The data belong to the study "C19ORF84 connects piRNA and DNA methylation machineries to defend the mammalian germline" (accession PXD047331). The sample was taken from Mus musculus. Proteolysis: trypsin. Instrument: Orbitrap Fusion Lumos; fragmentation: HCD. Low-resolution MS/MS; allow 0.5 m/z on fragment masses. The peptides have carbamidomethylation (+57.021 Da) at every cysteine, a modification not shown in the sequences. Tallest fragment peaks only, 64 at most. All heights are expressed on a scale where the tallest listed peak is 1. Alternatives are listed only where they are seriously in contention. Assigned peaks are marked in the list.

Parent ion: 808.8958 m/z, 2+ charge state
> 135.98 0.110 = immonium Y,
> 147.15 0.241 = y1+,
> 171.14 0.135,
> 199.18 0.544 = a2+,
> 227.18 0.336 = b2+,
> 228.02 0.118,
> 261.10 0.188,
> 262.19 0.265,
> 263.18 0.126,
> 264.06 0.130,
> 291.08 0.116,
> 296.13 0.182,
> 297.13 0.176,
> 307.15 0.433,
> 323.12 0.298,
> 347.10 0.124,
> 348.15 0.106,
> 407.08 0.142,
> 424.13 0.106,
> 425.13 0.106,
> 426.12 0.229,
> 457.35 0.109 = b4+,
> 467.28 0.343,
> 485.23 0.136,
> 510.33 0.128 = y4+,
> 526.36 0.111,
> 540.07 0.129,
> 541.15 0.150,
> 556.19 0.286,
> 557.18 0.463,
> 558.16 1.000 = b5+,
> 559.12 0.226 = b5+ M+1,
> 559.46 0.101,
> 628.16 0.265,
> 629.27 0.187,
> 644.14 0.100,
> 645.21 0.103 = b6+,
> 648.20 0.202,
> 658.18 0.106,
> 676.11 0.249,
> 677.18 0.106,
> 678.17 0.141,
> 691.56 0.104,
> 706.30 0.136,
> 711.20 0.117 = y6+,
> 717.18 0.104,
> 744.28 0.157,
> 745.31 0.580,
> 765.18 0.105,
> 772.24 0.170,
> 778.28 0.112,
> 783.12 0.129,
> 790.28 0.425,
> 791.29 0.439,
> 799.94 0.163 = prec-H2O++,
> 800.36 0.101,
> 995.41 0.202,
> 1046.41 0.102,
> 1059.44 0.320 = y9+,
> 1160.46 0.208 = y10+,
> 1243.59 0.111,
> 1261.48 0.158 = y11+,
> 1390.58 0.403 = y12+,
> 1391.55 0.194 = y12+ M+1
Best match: LIETTSNM[+15.9949]NSSYIK [secure]
Modifications: oxidation on M8
Precursor mass error: +0.4 ppm
Explained intensity: 33%
Protein: Transcriptional regulator ATRX (Atrx, Q61687)
Location: 360-373
Species: Mus musculus
Neutral mass: 1615.777 Da